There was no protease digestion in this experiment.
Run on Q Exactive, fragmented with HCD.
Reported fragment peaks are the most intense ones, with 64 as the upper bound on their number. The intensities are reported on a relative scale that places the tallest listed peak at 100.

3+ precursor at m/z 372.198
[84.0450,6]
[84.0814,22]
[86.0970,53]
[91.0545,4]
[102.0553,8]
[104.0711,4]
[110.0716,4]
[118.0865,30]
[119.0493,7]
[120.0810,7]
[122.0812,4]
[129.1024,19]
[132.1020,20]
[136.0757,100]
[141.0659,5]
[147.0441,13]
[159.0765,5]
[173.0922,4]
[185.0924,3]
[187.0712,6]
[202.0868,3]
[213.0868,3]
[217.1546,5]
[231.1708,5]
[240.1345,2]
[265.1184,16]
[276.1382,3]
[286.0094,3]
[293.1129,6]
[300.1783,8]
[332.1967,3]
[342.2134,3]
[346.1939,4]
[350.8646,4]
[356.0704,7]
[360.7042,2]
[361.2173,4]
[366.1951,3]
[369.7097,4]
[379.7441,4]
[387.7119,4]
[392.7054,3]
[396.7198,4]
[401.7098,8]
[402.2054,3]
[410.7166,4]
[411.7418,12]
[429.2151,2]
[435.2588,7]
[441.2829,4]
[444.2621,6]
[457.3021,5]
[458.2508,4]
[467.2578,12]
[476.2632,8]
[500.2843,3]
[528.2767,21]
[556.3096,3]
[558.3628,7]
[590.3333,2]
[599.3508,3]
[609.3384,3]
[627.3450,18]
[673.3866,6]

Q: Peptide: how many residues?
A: 9 residues.

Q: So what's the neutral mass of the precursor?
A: M = (m/z − 1.00728) × 3 = 1113.572 Da.

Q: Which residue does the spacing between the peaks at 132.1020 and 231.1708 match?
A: Here the gap is 99.0688, a match for valine (V) with its residue mass of 99.0684.

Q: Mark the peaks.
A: 132.10 = y1 | 231.17 = y2 | 361.22 = y6^2 | 411.74 = y7^2 | 476.26 = y8^2 | 293.11 = b2 | 379.74 = y7-64^2 | 444.26 = y8-64^2 | 467.26 = y8-18^2 | 265.12 = a2 | 350.86 = precursor-64^3 | 366.20 = precursor-18^3 | 276.14 = int(KM(+15.99)) | 84.05 = imm E-18 | 84.08 = imm K-17 | 86.10 = imm L/I | 102.06 = imm E | 136.08 = imm Y

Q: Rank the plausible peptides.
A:
* YETSKM(+15.99)KVL (confident, 99%)

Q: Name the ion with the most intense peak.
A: m/z: 136.0757 | Ion: imm Y | Description: the immonium ion of tyrosine

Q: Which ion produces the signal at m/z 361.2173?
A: The signal at m/z 361.2173 is annotated y6^2: the last 6 residues (SKMKVL), charge 2+.

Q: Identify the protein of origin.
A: Melanoma-associated antigen D2 (MAGED2, Q9UNF1), residues 449 to 457.

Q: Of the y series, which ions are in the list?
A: y1, y2, y6, y7 and y8.